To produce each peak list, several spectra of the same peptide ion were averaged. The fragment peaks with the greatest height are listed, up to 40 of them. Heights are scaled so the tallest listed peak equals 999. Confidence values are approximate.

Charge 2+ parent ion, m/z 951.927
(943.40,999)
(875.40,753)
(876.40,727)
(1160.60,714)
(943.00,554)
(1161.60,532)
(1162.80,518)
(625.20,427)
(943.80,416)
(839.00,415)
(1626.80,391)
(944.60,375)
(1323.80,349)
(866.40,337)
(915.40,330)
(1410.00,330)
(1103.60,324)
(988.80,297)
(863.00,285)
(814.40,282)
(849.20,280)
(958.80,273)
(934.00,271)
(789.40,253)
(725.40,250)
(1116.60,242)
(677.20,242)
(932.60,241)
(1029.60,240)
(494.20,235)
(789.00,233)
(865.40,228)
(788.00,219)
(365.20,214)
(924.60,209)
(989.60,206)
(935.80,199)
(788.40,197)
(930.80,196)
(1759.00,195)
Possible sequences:
#1 IYSDTYGDISYMEFAK (99%)
Mods: none
Theoretical neutral mass: 1901.8393 Da
Matched intensity: 43%
Bond coverage: 10 of 15
Assignments: 365.20 y3, 494.20 y4, 625.20 y5, 788.40 y6, 875.40 y7, 988.80 y8, 1103.60 y9, 1160.60 y10, 1323.80 y11, 1626.80 y14, 915.40 b8, 725.40 b6-H2O, 943.40 precursor-H2O²⁺, 1161.60 y10+i

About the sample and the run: The sample material stems from Danio rerio. The method of fragmentation was CID. Low-resolution MS/MS; allow 0.5 m/z on fragment masses.